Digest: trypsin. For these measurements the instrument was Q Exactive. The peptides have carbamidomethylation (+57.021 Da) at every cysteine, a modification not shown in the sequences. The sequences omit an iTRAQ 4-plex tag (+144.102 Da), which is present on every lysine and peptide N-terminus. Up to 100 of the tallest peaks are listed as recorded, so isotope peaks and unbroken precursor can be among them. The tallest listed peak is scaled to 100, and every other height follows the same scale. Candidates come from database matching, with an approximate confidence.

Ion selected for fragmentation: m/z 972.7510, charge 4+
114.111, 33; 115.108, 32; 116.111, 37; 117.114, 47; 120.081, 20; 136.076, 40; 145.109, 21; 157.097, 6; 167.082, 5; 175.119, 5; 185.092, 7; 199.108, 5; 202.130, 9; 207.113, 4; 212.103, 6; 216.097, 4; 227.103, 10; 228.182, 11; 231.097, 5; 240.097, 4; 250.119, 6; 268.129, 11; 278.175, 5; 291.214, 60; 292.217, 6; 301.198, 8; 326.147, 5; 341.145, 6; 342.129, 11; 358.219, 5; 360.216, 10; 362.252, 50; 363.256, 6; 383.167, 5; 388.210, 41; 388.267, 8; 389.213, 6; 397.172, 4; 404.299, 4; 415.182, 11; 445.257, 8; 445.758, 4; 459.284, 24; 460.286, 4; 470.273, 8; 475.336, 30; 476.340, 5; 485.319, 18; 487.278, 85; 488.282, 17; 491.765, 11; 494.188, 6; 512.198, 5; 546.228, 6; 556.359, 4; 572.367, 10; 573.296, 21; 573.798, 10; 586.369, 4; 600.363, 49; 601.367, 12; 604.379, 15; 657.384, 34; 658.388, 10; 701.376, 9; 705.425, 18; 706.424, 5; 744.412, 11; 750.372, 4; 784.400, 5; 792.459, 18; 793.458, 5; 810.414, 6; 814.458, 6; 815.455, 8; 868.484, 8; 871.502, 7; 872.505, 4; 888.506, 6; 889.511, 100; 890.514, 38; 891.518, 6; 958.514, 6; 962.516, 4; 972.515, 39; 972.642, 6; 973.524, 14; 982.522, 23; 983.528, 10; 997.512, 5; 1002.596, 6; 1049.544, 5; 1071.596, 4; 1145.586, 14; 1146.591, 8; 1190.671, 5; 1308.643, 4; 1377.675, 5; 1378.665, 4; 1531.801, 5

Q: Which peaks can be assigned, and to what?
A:
y1 +K: 291.214
y2 +A: 362.252
y3 +L: 475.336
y4 +E: 604.379
y5 +T: 705.425
y6 +S: 792.459
y7 +P: 889.511
y7^2+: 445.257
y8 +I: 1002.596
y10 +ST: 1190.671
y13 +PED: 1531.801
b1 +G: 202.130
b2 +W: 388.210
b3 +V: 487.278
b4 +L: 600.363
b5 +G: 657.384
b7 +PN: 868.484
b8 +N: 982.522
b9 +Y: 1145.586
b10 +Y: 1308.643
y4-H2O: 586.369
y7-H2O: 871.502
b11-H2O: 1377.675
a2: 360.216
a3: 459.284
a4: 572.367
PS-CO internal: 157.097
PS-H2O internal: 167.082
PS internal: 185.092
PE-CO internal: 199.108
PN internal: 212.103
SQ internal: 216.097
PE internal: 227.103
TE internal: 231.097
PNN internal: 326.147
PED internal: 342.129
GPNN internal: 383.167
PSTE internal: 415.182
immonium F: 120.081
immonium Y: 136.076
intact tag: 145.109
tag reporter: 114.111
tag reporter: 115.108
tag reporter: 116.111
tag reporter: 117.114
y1 isotope: 292.217
y2 isotope: 363.256
b2 isotope: 389.213
y7^2+ isotope: 445.758
a3 isotope: 460.286
y3 isotope: 476.340
b3 isotope: 488.282
b4 isotope: 601.367
b5 isotope: 658.388
y5 isotope: 706.424
y6 isotope: 793.458
y7-H2O isotope: 872.505
y7 isotope: 890.514
y7 2nd isotope: 891.518
b8 isotope: 983.528
b9 isotope: 1146.591

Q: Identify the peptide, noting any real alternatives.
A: GWVLGPNNYYSFASQQQKPEDSTIPSTELAK
Match probability: 99%
Lower-ranked matches: nothing close

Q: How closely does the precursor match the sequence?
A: The mass error is +0.2 ppm, as the calculated m/z is 972.7509.

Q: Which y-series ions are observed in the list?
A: y1, y2, y3, y4, y5, y6, y7, y8, y10 and y13.

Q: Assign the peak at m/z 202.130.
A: m/z 202.130 is b1: the first residue (G), charge 1+.

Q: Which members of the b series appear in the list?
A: b1, b2, b3, b4, b5, b7, b8, b9 and b10.